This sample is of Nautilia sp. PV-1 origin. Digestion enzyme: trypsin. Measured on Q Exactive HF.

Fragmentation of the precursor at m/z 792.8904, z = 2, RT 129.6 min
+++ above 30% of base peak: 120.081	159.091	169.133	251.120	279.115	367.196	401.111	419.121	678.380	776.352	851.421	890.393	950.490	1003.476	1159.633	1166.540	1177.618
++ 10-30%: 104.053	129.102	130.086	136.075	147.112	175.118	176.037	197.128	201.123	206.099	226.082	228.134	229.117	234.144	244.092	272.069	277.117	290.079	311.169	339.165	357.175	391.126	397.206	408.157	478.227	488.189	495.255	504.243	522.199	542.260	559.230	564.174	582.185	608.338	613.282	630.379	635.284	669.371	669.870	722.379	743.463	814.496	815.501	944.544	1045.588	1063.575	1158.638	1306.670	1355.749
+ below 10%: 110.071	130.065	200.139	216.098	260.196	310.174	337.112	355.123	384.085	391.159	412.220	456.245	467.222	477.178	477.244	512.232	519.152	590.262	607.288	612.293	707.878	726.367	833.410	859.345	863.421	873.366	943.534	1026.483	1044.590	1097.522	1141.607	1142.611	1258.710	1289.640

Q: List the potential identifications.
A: MFENLVENIQGYK
ID confidence: 99%

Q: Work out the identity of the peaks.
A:
| m/z | ion |
|---|---|
| 147.112 | y1 |
| 310.174 | y2 |
| 367.196 | y3 |
| 495.255 | y4 |
| 608.338 | y5 |
| 722.379 | y6 |
| 851.421 | y7 |
| 950.490 | y8 |
| 1063.575 | y9 |
| 1177.618 | y10 |
| 1306.670 | y11 |
| 279.115 | b2 |
| 408.157 | b3 |
| 522.199 | b4 |
| 635.284 | b5 |
| 129.102 | y1-H2O |
| 130.086 | y1-NH3 |
| 477.244 | y4-H2O |
| 478.227 | y4-NH3 |
| 833.410 | y7-H2O |
| 1289.640 | y11-NH3 |
| 251.120 | a2 |
| 607.288 | a5 |
| 339.165 | int. ENL-H2O |
| 357.175 | int. ENL |
| 391.159 | int. FEN |
| 456.245 | int. ENLV |
| 504.243 | int. FENL |
| 104.053 | Imm-M |
| 120.081 | Imm-F |
| 136.075 | Imm-Y |
Another precursor seems to contribute: EVPVNTEALGELALK (2+, m/z 791.94): b2 229.117, y2 260.196, y6 630.379, y7 743.463, y8 814.496, y10 1044.590, y11 1158.638